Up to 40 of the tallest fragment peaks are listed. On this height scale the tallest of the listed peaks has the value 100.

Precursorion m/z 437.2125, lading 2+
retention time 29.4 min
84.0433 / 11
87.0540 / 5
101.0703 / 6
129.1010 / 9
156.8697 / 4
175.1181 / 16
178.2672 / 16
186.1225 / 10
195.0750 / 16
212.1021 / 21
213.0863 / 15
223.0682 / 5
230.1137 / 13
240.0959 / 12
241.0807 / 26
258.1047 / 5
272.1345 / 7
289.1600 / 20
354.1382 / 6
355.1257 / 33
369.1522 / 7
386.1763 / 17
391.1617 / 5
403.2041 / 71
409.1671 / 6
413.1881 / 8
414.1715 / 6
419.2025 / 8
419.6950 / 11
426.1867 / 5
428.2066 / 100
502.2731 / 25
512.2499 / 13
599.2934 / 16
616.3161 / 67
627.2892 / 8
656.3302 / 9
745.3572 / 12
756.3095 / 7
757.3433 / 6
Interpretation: QENVNNR (0.99)
Modifications: none | Elemental formula: C33H56N14O14 | Error: +0.5 ppm | Matched intensity: 71% | Cleavages seen: 6 of 6 | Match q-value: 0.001 | Measured neutral mass: 872.410 Da
Annotated peaks: {"imm(E-H2O)": 84.0433, "imm(N)": 87.0540, "a1+": 101.0703, "y1+": 175.1181, "a2+": 230.1137, "b2-H2O+": 240.0959, "b2-NH3+": 241.0807, "b2+": 258.1047, "y2-NH3+": 272.1345, "y2+": 289.1600, "b3-H2O+": 354.1382, "b3-NH3+": 355.1257, "y3-NH3+": 386.1763, "y3+": 403.2041, "p-H2O++": 428.2066, "y4+": 502.2731, "y5-NH3+": 599.2934, "y5+": 616.3161, "y6+": 745.3572}

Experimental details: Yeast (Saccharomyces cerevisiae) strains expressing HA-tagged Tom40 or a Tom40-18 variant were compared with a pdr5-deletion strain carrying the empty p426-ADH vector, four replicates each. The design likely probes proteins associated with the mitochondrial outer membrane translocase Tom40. Conditions of this sample: organism: Saccharomyces cerevisiae. The enzyme used for digestion was trypsin. Fragmentation type: HCD.